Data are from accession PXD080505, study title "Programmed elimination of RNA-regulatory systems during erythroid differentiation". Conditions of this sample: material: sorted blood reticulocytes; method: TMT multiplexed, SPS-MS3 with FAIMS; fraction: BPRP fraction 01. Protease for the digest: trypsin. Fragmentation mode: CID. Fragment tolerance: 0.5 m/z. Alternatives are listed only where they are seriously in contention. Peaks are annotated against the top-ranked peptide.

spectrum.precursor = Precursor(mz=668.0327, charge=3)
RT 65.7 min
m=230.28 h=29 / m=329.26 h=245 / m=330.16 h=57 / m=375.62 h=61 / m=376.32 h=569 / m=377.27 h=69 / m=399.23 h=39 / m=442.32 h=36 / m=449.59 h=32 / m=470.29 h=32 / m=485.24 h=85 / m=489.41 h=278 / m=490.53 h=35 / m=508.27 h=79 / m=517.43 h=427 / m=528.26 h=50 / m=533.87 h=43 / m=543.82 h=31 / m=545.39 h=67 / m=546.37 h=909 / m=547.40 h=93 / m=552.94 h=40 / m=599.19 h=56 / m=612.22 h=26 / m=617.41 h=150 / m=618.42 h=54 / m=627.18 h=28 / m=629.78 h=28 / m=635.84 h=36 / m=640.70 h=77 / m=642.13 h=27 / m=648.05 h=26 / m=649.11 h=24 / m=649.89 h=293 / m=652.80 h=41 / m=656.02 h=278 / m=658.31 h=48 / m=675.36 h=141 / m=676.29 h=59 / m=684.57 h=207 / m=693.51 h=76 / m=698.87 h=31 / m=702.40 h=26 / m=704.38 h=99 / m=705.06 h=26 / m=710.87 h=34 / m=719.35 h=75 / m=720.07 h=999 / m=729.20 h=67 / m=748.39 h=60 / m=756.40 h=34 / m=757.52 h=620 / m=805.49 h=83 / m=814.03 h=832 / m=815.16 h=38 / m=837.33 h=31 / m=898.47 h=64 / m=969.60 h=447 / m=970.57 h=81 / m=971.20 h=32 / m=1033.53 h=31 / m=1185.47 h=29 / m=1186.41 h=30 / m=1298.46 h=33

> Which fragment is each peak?
b1 at 329.26; y1 at 376.32; y1 13C at 377.27; b7^2+ at 485.24; y2 at 489.41; y2 13C at 490.53; y8^2+ at 517.43; b8^2+ at 533.87; y3 at 546.37; y3 13C at 547.40; y9^2+ at 552.94; y4 at 617.41; y4 13C at 618.42; b10^2+ at 649.89; b11-H2O^2+ at 684.57; b11^2+ at 693.51; y5 at 704.38; b12-H2O^2+ at 720.07; b13-H2O^2+ at 748.39; b13^2+ at 757.52; y6 at 805.49; b14^2+ at 814.03; b6 at 898.47; b7 at 969.60; b7 13C at 970.57; y8 at 1033.53

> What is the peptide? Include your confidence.
- (+229.16)-VPGNWDAPMTSAGLK(+229.16) (very high)

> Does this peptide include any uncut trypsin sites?
No missed sites.

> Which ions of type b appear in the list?
b1, b6, b7, b8, b10, b11, b13 and b14.

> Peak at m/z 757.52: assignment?
m/z: 757.52 | Ion: b13^2+ | Description: the first 13 residues (VPGNWDAPMTSAG), charge 2+

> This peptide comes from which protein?
DnaJ homolog subfamily B member 6 (Dnajb6, O54946, Mus musculus), residues 327 to 341.